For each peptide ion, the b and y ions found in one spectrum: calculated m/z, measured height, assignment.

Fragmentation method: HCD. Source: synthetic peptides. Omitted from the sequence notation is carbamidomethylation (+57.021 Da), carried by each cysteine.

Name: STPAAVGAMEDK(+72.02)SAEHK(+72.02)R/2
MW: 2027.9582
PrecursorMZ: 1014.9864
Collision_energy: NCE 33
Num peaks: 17
175.119 159 y1+
375.235 58 y2+
428.214 100 b5+
512.294 181 y3+
687.820 86 y10++
712.374 140 y5+
751.849 103 y12++
799.406 178 y6+
920.947 270 y16++
999.522 409 y7+
1114.549 249 y8+
1243.591 313 y9+
1374.632 430 y10+
1445.669 242 y11+
1502.690 999 y12+
1601.759 337 y13+
1672.796 91 y14+

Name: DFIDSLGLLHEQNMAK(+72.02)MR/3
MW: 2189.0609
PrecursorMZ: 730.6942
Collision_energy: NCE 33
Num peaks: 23
175.119 512 y1+
263.103 948 b2+
289.160 46 y4++
306.159 132 y2+
376.187 156 b3+
506.276 164 y3+
577.313 212 y4+
578.246 59 b5+
608.782 819 y9++
665.324 226 y10++
708.353 71 y5+
741.865 71 b13++
750.377 692 y12++
806.919 234 y13++
822.396 265 y6+
850.435 437 y14++
907.948 841 y15++
950.455 458 y7+
964.490 447 y16++
1079.497 891 y8+
1216.556 999 y9+
1329.640 327 y10+
1499.746 169 y12+

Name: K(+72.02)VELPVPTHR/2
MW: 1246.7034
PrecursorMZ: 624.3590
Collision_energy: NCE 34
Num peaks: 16
175.119 121 y1+
300.192 290 b2+
312.178 21 y2+
353.703 14 y6++
410.245 5 y7++
413.226 6 y3+
429.234 430 b3+
510.278 257 y4+
524.301 7 y9++
542.318 40 b4+
609.347 39 y5+
639.371 7 b5+
706.399 999 y6+
819.484 237 y7+
948.526 643 y8+
1047.595 101 y9+

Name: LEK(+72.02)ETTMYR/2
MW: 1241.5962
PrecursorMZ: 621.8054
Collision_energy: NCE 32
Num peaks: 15
175.119 394 y1+
243.134 410 b2+
337.174 12 b5++
338.182 179 y2+
443.250 228 b3+
469.223 186 y3+
500.742 191 y7++
565.263 74 y8++
570.270 269 y4+
572.293 23 b4+
671.318 719 y5+
673.340 12 b5+
800.361 999 y6+
1000.477 886 y7+
1129.519 263 y8+